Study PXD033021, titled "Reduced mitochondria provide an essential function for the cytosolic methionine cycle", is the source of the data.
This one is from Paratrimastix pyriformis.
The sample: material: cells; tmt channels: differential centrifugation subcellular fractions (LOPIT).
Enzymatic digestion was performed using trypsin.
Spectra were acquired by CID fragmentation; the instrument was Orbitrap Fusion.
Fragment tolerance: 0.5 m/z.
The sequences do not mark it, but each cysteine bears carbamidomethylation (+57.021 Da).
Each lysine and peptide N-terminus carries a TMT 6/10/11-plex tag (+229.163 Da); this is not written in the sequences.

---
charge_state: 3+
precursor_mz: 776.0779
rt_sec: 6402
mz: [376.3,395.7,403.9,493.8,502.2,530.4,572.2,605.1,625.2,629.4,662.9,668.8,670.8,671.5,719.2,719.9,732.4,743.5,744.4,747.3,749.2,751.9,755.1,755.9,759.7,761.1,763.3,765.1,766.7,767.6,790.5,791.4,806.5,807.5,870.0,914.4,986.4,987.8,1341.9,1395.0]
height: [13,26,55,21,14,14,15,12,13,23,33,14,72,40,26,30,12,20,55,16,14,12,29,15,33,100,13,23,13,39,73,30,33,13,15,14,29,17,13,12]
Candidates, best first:
- HM[Oxidation]LTDAPLTDPVPADMK, 85%
- another sequence or form, 15%
PTMs: oxidation on M2
Formula: C96[13C]8H170N22[15N]2O31S2
Protein match: F/Y-rich N-terminus family protein (PAPYR_6236, A0ABQ8UIT3)
Protein positions: 167-183
Organism: Paratrimastix pyriformis
Order taken from the database: H1-A6, P7-D10, P11-V12, P13-M16
Peak assignments:
m/z 376.3: y1
m/z 395.7: y5++
m/z 493.8: y7++
m/z 670.8: b10++
m/z 790.5: y5
m/z 791.4: y5 M+1
m/z 914.4: b6
m/z 986.4: y7